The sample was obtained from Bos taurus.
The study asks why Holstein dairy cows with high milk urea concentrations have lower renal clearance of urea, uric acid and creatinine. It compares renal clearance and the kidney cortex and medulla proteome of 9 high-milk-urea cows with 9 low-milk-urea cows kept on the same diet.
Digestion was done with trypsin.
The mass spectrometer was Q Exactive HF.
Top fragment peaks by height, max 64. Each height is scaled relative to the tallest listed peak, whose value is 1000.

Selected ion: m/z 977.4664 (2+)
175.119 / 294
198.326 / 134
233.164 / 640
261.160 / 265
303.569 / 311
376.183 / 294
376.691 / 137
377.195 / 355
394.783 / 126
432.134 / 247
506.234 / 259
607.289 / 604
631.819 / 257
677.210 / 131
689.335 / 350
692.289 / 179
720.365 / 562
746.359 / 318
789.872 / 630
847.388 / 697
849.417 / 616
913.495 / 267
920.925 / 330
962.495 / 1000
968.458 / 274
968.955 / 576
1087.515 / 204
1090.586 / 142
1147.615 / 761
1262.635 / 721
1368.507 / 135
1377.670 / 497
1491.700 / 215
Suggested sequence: LFDSNN[Deamidated]DGKLELTEMAR, high, 99%
Formula: C82H132N22O31S
Calculated monoisotopic mass: 1952.9150 Da
Precursor mass error: +1.7 ppm
Bond coverage: 15 of 16
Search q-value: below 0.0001
Precursor neutral mass: 1952.918 Da
Order not shown by the fragments: M15-A16
Fragment annotation: y8 = 962.50, y10 = 1147.62, y11 = 1262.64, y15++ = 847.39, a2 = 233.16, y14++ = 789.87, y7 = 849.42, y5 = 607.29, precursor-NH3++ = 968.96, y6 = 720.37, y12 = 1377.67, y3 = 377.20, y12++ = 689.34, y16++ = 920.93, y13++ = 746.36, b3 = 376.18, y1 = 175.12, precursor-H2O++ = 968.46, b2 = 261.16, y4 = 506.23, y11++ = 631.82, int. DSNN[Deamidated] = 432.13, y13 = 1491.70, b10-H2O = 1087.52, b6 = 692.29, y9 = 1090.59